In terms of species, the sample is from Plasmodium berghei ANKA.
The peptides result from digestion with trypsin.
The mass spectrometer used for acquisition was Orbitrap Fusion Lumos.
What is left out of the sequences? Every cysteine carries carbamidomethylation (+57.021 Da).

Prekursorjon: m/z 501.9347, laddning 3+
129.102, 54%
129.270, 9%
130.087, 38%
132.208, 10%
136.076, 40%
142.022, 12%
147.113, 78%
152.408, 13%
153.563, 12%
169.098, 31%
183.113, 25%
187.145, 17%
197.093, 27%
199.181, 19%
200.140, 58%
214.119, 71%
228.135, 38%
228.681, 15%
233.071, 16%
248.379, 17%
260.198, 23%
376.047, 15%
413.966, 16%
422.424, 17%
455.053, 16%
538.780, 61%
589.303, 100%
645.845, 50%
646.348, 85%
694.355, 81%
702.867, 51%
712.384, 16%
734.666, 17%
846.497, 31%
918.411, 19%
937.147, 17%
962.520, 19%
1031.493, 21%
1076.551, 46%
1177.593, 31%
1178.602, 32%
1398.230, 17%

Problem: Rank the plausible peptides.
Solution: VNLTDDSEKEIIK
Confidence: 99%

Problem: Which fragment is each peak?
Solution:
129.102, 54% [y1-H2O]
129.270, 9% [unknown]
130.087, 38% [y1-NH3]
132.208, 10% [unknown]
136.076, 40% [unknown]
142.022, 12% [unknown]
147.113, 78% [y1]
152.408, 13% [unknown]
153.563, 12% [unknown]
169.098, 31% [unknown]
183.113, 25% [unknown]
187.145, 17% [y3^2]
197.093, 27% [b2-NH3]
199.181, 19% [unknown]
200.140, 58% [internal-NL-CO]
214.119, 71% [b2]
228.135, 38% [internal-NL]
228.681, 15% [unknown]
233.071, 16% [unknown]
248.379, 17% [unknown]
260.198, 23% [y2]
376.047, 15% [unknown]
413.966, 16% [unknown]
422.424, 17% [unknown]
455.053, 16% [unknown]
538.780, 61% [y9^2]
589.303, 100% [y10^2]
645.845, 50% [y11^2]
646.348, 85% [unknown]
694.355, 81% [y12-NH3^2]
702.867, 51% [y12^2]
712.384, 16% [unknown]
734.666, 17% [unknown]
846.497, 31% [y7]
918.411, 19% [unknown]
937.147, 17% [unknown]
962.520, 19% [unknown]
1031.493, 21% [unknown]
1076.551, 46% [y9]
1177.593, 31% [y10]
1178.602, 32% [y10 isotope]
1398.230, 17% [unknown]

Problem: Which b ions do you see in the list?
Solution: b2.

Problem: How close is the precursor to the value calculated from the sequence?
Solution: We calculate m/z 501.9349, so the error is -0.4 ppm.